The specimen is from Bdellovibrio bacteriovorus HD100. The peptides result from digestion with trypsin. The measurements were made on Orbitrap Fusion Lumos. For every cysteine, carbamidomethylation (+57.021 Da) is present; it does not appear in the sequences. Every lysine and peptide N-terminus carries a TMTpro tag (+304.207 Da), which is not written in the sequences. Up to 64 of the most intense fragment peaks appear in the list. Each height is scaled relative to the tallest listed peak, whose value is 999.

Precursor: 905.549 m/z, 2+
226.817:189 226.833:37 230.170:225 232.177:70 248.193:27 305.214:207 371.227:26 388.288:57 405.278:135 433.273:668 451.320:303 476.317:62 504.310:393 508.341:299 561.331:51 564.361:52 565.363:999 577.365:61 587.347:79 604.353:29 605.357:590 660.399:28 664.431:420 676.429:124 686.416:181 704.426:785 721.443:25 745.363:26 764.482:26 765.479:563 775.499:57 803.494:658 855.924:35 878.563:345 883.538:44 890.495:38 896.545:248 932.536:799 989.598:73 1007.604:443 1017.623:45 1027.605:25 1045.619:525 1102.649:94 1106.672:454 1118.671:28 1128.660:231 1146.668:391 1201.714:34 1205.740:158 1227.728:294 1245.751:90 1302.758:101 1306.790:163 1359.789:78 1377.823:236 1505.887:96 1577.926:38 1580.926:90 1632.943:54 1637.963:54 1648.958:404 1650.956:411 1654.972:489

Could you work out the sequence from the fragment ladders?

The 2+ precursor at m/z 905.549 corresponds to a neutral mass of 1809.083 Da.

y series, C-terminal residue first, counted from water plus a proton (19.018):
y1 451.320: +432.302 = K(+304.21)
y2 508.341: +57.021 = G
y3 565.363: +57.022 = G
y4 664.431: +99.068 = V
y5 765.479: +101.048 = T
y6 878.563: +113.084 = L/I
y7 1007.604: +129.041 = E
y8 1106.672: +99.068 = V
y9 1205.740: +99.068 = V
y10 1306.790: +101.050 = T
y11 1377.823: +71.033 = A
Subtracting the last y ion from MH+: 432.27 = Q with the terminal +304.21

b ladder from the N-terminus, baseline proton = 1.007:
b1 433.273: +432.266 = Q with the terminal +304.21
b2 504.310: +71.037 = A
b3 605.357: +101.047 = T
b4 704.426: +99.069 = V
b5 803.494: +99.068 = V
b6 932.536: +129.042 = E
b7 1045.619: +113.083 = L/I
b8 1146.668: +101.049 = T
b ion 1302.758: +156.090 = possibly R, or G + V
b ion 1359.789: +57.031 = G
From the end of the b ladder to the whole peptide (MH+, less water): 432.29 = K(+304.21)

The peptide comes out as QATVVELTVGGK, calculated mass 1809.086 Da. Telling L from I takes more than these masses.

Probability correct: 0.99
Identified fragments:
- 305.21: cleaved tag
- 371.23: internal ATVV
- 405.28: a1+
- 433.27: b1+
- 451.32: y1+
- 476.32: a2+
- 504.31: b2+
- 508.34: y2+
- 565.36: y3+
- 577.37: a3+
- 587.35: b3-H2O+
- 605.36: b3+
- 664.43: y4+
- 676.43: a4+
- 686.42: b4-H2O+
- 704.43: b4+
- 765.48: y5+
- 775.50: a5+
- 803.49: b5+
- 878.56: y6+
- 896.55: parent-H2O++
- 932.54: b6+
- 989.60: y7-H2O+
- 1007.60: y7+
- 1017.62: a7+
- 1027.61: b7-H2O+
- 1045.62: b7+
- 1106.67: y8+
- 1118.67: a8+
- 1128.66: b8-H2O+
- 1146.67: b8+
- 1205.74: y9+
- 1227.73: b9-H2O+
- 1302.76: b10+
- 1306.79: y10+
- 1359.79: b11+
- 1377.82: y11+